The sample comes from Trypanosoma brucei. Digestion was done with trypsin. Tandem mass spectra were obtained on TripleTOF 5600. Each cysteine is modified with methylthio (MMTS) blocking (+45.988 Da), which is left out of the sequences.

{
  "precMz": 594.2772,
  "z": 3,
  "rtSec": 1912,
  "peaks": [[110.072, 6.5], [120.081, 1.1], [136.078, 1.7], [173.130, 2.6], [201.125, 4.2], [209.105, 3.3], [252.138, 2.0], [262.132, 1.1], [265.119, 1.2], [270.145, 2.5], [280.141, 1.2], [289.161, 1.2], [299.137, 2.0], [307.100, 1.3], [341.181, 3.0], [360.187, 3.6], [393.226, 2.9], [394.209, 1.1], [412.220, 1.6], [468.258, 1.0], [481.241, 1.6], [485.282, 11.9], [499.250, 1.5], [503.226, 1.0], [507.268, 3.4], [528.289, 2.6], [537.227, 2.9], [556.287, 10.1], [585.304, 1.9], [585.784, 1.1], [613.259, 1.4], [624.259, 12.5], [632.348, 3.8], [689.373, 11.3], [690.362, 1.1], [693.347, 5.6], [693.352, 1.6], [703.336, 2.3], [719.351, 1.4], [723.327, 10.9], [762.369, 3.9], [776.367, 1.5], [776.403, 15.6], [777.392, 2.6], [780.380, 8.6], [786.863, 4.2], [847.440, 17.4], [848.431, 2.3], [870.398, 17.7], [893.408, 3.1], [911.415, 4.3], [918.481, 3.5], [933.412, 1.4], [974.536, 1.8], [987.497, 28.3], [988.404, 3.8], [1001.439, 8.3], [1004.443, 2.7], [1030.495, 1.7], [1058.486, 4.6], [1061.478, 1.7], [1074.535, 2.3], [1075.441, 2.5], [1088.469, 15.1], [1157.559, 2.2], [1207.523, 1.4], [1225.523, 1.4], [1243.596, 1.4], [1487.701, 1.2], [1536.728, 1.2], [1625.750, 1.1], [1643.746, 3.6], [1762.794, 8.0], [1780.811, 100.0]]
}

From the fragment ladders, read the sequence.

Precursor m/z 594.2772, charge 3+, neutral mass 1779.810 Da.

y ions in order from the C-terminus, measured from water plus a proton (19.018):
y? 537.227: +518.209 = an unresolved gap
y? 624.259: +87.032 = S
y? 723.327: +99.068 = V
y? 870.398: +147.071 = F
y? 1001.439: +131.041 = M
y? 1088.469: +87.030 = S
y? 1225.523: +137.054 = H
y? 1643.746: +418.223 = an unresolved gap
Remainder from the last y ion to MH+: 137.07 = H

Reading from the N-terminal end, the b series starts at a proton (1.007):
b2 209.105: +208.098 = a mass that would fit A + H
b3 280.141: +71.036 = A
b4 393.226: +113.085 = L/I
b5 556.287: +163.061 = Y
b6 693.347: +137.060 = H
b7 780.380: +87.033 = S
b8 911.415: +131.035 = M
b9 1058.486: +147.071 = F
b10 1157.559: +99.073 = V

Across the two ladders, b 209.105 to the complement of y 1643.746: 71.03 = A

These steps get as far as HAALYHSMFVS[518.209 Da], leaving the gaps open. Read L as L or I.

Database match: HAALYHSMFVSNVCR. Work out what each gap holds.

NVC(+45.99)R accounts for the 518.209 gap (calc. 518.209).
The peptide's calculated mass is 1779.801 Da.

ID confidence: confident
Interpreted peaks:
110.072	Imm-H
120.081	Imm-F
136.078	Imm-Y
209.105	b2
262.132	b3-H2O
280.141	b3
393.226	b4
528.289	a5
537.227	y4
556.287	b5
613.259	y10++
624.259	y5
693.347	b6
723.327	y6
762.369	b7-H2O
780.380	b7
786.863	y13++
870.398	y7
893.408	b8-H2O
911.415	b8
1001.439	y8
1030.495	a9
1058.486	b9
1088.469	y9
1157.559	b10
1207.523	y10-H2O
1225.523	y10
1625.750	y14-H2O
1643.746	y14
1780.811	parent